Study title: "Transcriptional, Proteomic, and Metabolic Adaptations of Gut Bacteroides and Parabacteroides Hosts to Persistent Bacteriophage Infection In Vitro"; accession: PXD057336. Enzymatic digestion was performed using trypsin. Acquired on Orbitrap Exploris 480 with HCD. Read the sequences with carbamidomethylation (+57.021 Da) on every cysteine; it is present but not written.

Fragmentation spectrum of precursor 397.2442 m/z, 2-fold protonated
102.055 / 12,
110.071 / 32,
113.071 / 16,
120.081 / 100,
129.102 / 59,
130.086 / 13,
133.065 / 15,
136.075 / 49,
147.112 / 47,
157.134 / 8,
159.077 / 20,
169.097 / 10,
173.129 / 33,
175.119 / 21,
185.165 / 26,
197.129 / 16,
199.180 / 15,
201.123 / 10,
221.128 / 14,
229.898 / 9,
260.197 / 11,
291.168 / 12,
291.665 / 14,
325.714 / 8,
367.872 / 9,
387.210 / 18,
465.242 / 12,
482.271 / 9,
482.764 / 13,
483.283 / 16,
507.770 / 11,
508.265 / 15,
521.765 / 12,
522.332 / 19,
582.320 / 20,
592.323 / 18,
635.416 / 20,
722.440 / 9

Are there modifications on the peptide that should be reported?
None to report.

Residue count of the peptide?
It contains 7 residues.

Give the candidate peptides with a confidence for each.
ASIYVLK
Reliability: 0.99

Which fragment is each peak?
- 129.102: y(1)-H2O
- 136.075: imm Y
- 147.112: y(1)
- 635.416: y(5)
- 159.077: b(2)
- 522.332: y(4)
- 130.086: y(1)-NH3
- 260.197: y(2)
- 722.440: y(6)

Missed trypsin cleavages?
It has none.

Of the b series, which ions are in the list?
b2.